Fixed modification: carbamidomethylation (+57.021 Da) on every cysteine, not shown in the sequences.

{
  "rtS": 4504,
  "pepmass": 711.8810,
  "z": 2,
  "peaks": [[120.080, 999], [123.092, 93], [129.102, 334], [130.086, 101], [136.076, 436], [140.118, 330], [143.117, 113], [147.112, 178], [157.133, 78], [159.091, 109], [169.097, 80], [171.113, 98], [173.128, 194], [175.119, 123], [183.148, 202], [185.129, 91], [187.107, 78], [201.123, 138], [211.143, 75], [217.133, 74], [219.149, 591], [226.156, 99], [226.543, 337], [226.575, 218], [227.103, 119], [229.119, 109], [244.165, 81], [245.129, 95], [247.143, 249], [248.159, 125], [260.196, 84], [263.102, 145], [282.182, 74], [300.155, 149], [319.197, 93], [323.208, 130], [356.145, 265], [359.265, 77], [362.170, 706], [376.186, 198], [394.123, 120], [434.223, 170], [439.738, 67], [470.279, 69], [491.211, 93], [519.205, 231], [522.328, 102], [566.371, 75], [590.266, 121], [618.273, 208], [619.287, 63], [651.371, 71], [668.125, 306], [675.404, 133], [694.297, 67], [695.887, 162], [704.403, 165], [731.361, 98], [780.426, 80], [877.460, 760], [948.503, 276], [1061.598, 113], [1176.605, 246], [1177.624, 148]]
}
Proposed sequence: VFDLAPEEYVLK (very high)
Modified residues: none
Formula: C68H103N13O20
Precursor error: +2.3 ppm
Intensity explained: 62%
Bonds covered: 9 of 11
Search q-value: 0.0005
Order taken from the database: V1-F2, P6-E7
Labelled peaks:
m/z 147.112: y(1)
m/z 260.196: y(2)
m/z 359.265: y(3)
m/z 522.328: y(4)
m/z 651.371: y(5)
m/z 877.460: y(7)
m/z 948.503: y(8)
m/z 1061.598: y(9)
m/z 1176.605: y(10)
m/z 247.143: b(2)
m/z 362.170: b(3)
m/z 129.102: y(1)-H2O
m/z 130.086: y(1)-NH3
m/z 219.149: a(2)
m/z 157.133: int(LA-CO)
m/z 169.097: int(AP)
m/z 185.129: int(LA)
m/z 201.123: int(DL-CO)
m/z 227.103: int(PE)
m/z 229.119: int(DL)
m/z 263.102: int(FD)
m/z 282.182: int(LAP)
m/z 300.155: int(DLA)
m/z 356.145: int(PEE)
m/z 376.186: int(FDL)
m/z 519.205: int(PEEY)
m/z 618.273: int(PEEYV)
m/z 731.361: int(PEEYVL)
m/z 120.080: imm F
m/z 136.076: imm Y

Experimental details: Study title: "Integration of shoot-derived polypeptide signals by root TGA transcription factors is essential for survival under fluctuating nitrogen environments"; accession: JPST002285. The sample is from Arabidopsis thaliana. Proteins were subjected to digestion with trypsin. Fragment spectra were generated by HCD and measured on Orbitrap Exploris 480.